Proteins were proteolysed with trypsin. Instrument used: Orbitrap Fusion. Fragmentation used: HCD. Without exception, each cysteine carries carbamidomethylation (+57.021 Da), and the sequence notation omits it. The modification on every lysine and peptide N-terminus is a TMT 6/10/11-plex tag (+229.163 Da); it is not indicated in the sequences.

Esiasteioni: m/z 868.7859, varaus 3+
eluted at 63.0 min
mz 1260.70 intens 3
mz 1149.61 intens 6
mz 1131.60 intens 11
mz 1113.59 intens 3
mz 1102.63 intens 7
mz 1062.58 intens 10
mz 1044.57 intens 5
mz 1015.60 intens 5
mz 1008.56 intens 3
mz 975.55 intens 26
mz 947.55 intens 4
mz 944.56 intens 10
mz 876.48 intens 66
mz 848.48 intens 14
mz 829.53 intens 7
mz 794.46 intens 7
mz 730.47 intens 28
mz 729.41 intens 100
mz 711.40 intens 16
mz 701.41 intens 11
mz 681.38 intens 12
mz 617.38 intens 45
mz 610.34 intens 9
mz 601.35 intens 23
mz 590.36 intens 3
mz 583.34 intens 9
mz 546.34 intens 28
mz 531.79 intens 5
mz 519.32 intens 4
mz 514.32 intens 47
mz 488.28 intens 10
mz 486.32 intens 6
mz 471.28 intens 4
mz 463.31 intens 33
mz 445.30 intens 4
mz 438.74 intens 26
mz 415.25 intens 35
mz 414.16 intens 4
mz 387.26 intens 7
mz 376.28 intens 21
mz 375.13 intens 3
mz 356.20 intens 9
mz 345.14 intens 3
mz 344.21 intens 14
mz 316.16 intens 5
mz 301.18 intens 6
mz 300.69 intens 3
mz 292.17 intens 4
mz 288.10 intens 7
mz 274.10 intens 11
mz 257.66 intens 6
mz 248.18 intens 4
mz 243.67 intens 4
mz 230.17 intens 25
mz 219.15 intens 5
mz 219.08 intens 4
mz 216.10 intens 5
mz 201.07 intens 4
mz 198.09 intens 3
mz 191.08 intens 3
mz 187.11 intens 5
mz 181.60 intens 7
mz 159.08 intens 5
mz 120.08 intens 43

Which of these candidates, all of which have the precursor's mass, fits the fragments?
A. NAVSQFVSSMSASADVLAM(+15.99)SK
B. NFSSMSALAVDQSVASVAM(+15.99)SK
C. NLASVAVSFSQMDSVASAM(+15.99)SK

A (NAVSQFVSSMSASADVLAM(+15.99)SK). b and y ion matches: 15 for A, 5 for B and 5 for C.

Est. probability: 99%
Assigned peaks:
ion	m/z
y1	376.28
y2	463.31
y3	610.34
y4	681.38
y5	794.46
y7	1008.56
b1	344.21
b2	415.25
b3	514.32
b4	601.35
b5	729.41
b6	876.48
b7	975.55
b8	1062.58
b9	1149.61
y2-H2O	445.30
y3-CH4SO	546.34
y4-CH4SO	617.38
y5-CH4SO	730.47
y6-CH4SO	829.53
y7-CH4SO	944.56
y8-CH4SO	1015.60
y8-NH3++	531.79
y9-CH4SO	1102.63
y11-CH4SO	1260.70
b4-H2O	583.34
b5-H2O	711.40
b8-H2O	1044.57
b9-H2O	1131.60
a2	387.26
a3	486.32
a5	701.41
a6	848.48
a7	947.55
internal SA	159.08
internal VS	187.11
internal SM-CO	191.08
internal SQ-H2O	198.09
internal SM-H2O	201.07
internal SQ	216.10
internal SM	219.08
internal SAD	274.10
internal ASAD	345.14
F immonium	120.08
cleaved tag	230.17